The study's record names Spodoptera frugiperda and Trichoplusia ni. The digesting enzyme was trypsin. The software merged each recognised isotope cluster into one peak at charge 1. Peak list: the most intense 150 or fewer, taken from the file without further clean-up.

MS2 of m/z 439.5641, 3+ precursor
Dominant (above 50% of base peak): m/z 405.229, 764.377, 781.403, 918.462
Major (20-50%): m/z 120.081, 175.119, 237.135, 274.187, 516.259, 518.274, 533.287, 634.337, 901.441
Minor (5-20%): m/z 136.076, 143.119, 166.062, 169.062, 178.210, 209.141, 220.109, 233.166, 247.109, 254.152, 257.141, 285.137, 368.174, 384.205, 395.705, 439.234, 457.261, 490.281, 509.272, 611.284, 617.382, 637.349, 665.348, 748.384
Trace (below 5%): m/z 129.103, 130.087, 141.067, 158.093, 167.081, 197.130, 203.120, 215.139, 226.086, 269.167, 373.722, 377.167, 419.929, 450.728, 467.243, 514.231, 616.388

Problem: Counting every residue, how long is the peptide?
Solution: A total of 11 residues.

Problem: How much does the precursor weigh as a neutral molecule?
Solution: 1315.670 Da; that is (m/z − 1.00728) times 3.

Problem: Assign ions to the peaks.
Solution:
ion	m/z
y1	175.12
y2	274.19
y3	405.23
y3^2	203.12
y4	533.29
y5	634.34
y6	781.40
y7	918.46
y8^2	509.27
y1-NH3	158.09
y4-NH3	516.26
y6-NH3	764.38
y7-NH3	901.44
y7-H2O^2	450.73
b2-H2O	169.06
b5-H2O	518.27
b6-H2O	665.35
int(VH-CO)	209.14
int(VH)	237.14
int(HF-CO)	257.14
int(HF)	285.14
int(VHF)	384.21
immonium F	120.08

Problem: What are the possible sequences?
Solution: EGIVHFTQMVR
Match confidence: near certain, 99%
Next best: n/a